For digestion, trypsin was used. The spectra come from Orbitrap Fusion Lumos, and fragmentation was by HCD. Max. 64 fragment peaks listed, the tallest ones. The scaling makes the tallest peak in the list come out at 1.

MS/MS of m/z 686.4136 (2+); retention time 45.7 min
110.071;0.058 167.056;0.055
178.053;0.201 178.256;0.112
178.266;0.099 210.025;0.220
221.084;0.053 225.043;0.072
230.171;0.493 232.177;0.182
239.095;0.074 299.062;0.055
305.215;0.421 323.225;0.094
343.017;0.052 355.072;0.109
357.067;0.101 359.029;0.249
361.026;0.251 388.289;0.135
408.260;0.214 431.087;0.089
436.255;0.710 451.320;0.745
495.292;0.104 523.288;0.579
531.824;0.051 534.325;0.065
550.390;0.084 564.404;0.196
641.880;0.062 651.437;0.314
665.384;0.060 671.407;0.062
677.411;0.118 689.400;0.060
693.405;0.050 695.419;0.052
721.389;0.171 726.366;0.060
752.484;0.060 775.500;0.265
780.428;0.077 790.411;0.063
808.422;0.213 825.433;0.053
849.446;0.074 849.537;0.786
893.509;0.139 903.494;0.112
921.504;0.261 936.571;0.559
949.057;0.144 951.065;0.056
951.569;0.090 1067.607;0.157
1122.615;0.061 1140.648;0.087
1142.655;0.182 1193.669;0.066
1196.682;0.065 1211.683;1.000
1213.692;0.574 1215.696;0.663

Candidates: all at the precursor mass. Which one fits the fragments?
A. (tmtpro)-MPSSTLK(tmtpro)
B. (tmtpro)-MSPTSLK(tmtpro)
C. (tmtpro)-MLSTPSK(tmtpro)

The answer is B, (tmtpro)-MSPTSLK(tmtpro). The number of matched b and y ions is 7 for A, 11 for B and 4 for C.

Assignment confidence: near certain, 99%
Explained peaks: 305.215 = whole tag, 408.260 = a1, 436.255 = b1, 451.320 = y1, 495.292 = a2, 523.288 = b2, 564.404 = y2, 651.437 = y3, 677.411 = precursor-H2O(2+), 721.389 = b4, 752.484 = y4, 780.428 = a5, 790.411 = b5-H2O, 808.422 = b5, 849.537 = y5, 893.509 = a6, 903.494 = b6-H2O, 921.504 = b6, 936.571 = y6